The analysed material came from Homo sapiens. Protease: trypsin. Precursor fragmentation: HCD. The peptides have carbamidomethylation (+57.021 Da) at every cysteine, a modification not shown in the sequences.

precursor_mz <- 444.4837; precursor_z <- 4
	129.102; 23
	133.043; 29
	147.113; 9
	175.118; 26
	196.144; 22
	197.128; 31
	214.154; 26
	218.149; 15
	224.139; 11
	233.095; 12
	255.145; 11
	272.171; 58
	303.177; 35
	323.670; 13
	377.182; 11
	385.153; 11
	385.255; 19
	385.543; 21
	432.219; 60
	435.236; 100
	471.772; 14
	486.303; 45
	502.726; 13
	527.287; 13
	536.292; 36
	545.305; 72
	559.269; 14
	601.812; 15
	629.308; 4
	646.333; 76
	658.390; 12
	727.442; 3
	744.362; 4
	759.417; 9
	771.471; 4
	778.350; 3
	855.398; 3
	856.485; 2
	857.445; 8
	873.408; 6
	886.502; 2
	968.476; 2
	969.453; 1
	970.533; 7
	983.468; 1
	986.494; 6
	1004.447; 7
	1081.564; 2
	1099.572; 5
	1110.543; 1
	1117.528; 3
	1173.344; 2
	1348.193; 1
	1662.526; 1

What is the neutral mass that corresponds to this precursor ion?
M = (m/z − 1.00728) × 4 = 1773.906 Da.

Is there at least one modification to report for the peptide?
Negative.

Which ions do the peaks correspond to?
- 175.118: y1 +R
- 303.177: y2 +Q
- 432.219: y3 +E
- 545.305: y4 +I
- 658.390: y5 +I
- 771.471: y6 +L
- 886.502: y7 +D
- 1004.447: b8
- 502.726: b8^2
- 1117.528: b9 +L
- 559.269: b9^2
- 527.287: y4-H2O
- 435.236: y7-NH3^2
- 233.095: a2

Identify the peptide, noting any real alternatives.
{"MENERTKDLIIEQR": 0.99}

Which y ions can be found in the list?
y1, y2, y3, y4, y5, y6 and y7.

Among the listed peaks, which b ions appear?
b8 and b9.